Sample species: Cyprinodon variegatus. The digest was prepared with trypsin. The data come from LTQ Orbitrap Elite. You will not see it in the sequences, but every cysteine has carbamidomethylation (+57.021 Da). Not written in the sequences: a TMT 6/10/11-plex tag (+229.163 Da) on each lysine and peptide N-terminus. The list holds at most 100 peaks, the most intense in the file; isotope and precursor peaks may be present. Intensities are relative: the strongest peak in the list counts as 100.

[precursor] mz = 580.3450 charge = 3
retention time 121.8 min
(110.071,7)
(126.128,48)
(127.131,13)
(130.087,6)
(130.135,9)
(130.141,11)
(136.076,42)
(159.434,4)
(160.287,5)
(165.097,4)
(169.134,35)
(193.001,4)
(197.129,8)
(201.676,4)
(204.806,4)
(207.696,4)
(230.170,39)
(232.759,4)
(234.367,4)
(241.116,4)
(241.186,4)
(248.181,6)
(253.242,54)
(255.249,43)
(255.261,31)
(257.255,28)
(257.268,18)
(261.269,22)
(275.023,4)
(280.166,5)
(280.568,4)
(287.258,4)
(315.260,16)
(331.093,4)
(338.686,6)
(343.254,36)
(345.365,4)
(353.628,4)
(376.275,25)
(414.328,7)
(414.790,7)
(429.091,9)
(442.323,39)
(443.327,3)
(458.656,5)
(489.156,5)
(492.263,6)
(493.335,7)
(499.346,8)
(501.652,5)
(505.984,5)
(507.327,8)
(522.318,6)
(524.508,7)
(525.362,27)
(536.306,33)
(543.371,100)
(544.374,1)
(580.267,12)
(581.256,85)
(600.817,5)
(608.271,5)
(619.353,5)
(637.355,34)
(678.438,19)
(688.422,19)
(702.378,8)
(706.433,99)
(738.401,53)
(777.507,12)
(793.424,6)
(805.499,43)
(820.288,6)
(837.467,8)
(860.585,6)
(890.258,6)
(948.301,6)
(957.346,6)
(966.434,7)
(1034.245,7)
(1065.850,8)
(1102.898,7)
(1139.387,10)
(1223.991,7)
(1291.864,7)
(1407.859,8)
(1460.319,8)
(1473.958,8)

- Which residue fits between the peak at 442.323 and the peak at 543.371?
  Taking the difference yields 101.048, in agreement with threonine (T), residue mass 101.048.

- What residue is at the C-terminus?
  Lysine, i.e. K.

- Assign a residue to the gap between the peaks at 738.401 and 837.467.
  The spacing of 99.066 matches valine (V), whose residue mass is 99.068.

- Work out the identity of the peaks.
  reporter (126.128), reporter (127.131), reporter (130.135), reporter (130.141), imm Y (136.076), int. VP-CO (169.134), int. VP (197.129), intact tag (230.170), a1 (315.260), b1 (343.254), y1 (376.275), a2 (414.328), b2 (442.323), b2 isotope (443.327), b3-H2O (525.362), y2 (536.306), b3 (543.371), b3 isotope (544.374), y3 (637.355), a4 (678.438), b4-H2O (688.422), b4 (706.433), y4 (738.401), a5 (777.507), b5 (805.499), y5 (837.467)

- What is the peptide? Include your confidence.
  LVTYVPVTTCK
Estimated probability: 99%

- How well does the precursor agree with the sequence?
  The m/z calculates to 580.3441, so the error is +1.5 ppm.

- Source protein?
  Large ribosomal subunit protein eL31 (A0A3Q2E6W8), residues 111 to 121.

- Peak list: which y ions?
  y1, y2, y3, y4 and y5.